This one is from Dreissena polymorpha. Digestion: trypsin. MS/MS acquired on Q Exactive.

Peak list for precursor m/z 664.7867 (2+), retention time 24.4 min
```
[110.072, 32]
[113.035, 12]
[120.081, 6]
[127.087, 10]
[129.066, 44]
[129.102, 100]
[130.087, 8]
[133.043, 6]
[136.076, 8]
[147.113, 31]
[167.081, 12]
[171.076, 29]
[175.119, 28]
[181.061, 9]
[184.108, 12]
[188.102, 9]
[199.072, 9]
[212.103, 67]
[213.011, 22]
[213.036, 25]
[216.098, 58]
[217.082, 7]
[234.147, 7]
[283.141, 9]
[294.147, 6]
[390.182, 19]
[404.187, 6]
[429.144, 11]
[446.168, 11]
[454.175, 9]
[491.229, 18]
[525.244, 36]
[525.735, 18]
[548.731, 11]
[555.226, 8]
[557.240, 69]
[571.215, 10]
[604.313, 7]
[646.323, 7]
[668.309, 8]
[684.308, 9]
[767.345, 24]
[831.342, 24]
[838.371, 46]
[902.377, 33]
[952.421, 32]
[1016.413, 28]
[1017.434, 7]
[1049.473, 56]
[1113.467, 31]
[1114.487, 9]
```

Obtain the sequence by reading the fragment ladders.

The precursor's neutral mass is 1327.559 Da, given m/z 664.7867 and charge 2+.

y-ion series, C-terminus onward, starting at 19.018 (water plus a proton):
y1 147.113: +128.095 = K
y2 294.147: +147.034 = M(+15.99)
y3 454.175: +160.028 = C(+57.02)
y4 555.226: +101.051 = T
y5 668.309: +113.083 = L/I
y6 831.342: +163.033 = M(+31.99)
y7 902.377: +71.035 = A
y8 1016.413: +114.036 = N
y9 1113.467: +97.054 = P
What is left from the last y ion to MH+: 215.10 = possibly N + T, or Q + S

Sequence with mass gaps: [gap 215.10]PNAM[Dioxidation]LTC[Carbamidomethyl]M[Oxidation]K. Any L could be I.

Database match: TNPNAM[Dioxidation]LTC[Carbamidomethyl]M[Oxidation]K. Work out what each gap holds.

215.10: TN, 215.091 by calculation
The peptide's calculated mass is 1327.557 Da.

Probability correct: 0.90
Marked peaks: 129.102 (y1-H2O), 130.087 (y1-NH3), 133.043 (Imm-C(cam)), 147.113 (y1), 188.102 (a2), 199.072 (b2-NH3), 216.098 (b2), 283.141 (internal-PNA), 294.147 (y2), 390.182 (y3-CH4SO), 446.168 (internal-PNAM[Dioxidation]), 454.175 (y3), 491.229 (y4-CH4SO), 525.244 (y9-CH4SO++), 548.731 (y9-NH3++), 555.226 (y4), 557.240 (y9++), 604.313 (y5-CH4SO), 668.309 (y5), 767.345 (y6-CH4SO), 831.342 (y6), 902.377 (y7), 952.421 (y8-CH4SO), 1016.413 (y8), 1049.473 (y9-CH4SO), 1113.467 (y9)